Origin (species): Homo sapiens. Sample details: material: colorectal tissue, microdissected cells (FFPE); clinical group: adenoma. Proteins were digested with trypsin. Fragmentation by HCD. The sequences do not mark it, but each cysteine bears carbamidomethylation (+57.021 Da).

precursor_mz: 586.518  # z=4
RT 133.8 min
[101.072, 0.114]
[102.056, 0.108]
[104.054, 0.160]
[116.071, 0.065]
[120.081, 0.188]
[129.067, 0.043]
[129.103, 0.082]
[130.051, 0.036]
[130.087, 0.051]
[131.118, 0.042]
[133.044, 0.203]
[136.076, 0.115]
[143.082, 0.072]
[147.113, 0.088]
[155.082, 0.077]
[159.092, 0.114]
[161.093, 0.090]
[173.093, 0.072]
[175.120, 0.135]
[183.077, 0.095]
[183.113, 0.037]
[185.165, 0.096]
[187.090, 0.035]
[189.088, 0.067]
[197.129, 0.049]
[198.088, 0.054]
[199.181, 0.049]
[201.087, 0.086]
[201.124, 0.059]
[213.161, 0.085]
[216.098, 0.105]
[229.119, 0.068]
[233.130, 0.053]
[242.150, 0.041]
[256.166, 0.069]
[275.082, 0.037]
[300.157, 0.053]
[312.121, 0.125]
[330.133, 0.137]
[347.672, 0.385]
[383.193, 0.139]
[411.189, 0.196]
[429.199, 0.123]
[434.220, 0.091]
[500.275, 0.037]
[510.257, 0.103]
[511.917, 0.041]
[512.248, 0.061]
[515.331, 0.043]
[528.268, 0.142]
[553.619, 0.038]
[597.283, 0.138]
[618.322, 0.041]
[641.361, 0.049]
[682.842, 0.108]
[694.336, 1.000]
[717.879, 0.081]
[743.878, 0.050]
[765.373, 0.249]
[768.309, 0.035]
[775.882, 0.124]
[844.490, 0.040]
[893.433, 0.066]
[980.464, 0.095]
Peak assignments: 175.12 y(1) | 434.22 y(3) | 597.28 y(4) | 694.34 y(5) | 347.67 y(5)²⁺ | 765.37 y(6) | 383.19 y(6)²⁺ | 893.43 y(7) | 980.46 y(8) | 201.09 b(2) | 330.13 b(3) | 429.20 b(4) | 528.27 b(5) | 183.08 b(2)-H2O | 312.12 b(3)-H2O | 411.19 b(4)-H2O | 510.26 b(5)-H2O | 102.06 a(1) | 173.09 a(2) | 500.28 a(5) | 185.17 internal VL-CO | 198.09 internal SQ-H2O | 201.12 internal EV-CO | 213.16 internal VL | 216.10 internal SQ | 229.12 internal EV | 275.08 internal CGG | 300.16 internal AEV | 101.07 imm. Q | 104.05 imm. M | 133.04 imm. C(cam) | 136.08 imm. Y
Hits: {"EAEVVLCGGTESMSQAPYCVR": "99%"}
Mods: only the fixed ones
Cleavages seen: 11 of 20
Species: Homo sapiens
Precursor neutral mass: 2342.043 Da
Order not shown by the fragments: E1-A2, L6-M13, C19-V20